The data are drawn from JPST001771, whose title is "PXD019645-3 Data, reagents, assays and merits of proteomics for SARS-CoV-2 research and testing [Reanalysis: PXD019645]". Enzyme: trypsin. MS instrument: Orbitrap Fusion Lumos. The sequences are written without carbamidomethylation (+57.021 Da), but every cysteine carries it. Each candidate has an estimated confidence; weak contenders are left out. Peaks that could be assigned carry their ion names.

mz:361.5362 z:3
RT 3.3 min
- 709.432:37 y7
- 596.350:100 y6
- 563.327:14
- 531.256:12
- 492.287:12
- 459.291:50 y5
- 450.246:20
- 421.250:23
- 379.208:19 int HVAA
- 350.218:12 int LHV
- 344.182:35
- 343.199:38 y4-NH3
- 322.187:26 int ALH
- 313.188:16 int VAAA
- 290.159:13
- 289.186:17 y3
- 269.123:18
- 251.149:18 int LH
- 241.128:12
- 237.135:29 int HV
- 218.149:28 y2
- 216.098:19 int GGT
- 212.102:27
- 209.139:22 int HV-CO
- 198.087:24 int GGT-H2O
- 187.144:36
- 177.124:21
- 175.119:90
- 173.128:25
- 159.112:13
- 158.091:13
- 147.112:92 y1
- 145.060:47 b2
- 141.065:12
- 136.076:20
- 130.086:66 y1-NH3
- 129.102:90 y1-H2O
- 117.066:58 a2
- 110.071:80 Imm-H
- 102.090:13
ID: SGGTALHVAAAK
Estimated probability: 0.99
Runners-up: none found
Precursor mass error: -1.1 ppm; Share of listed intensity explained: 67%; Cleavages seen: 7 of 11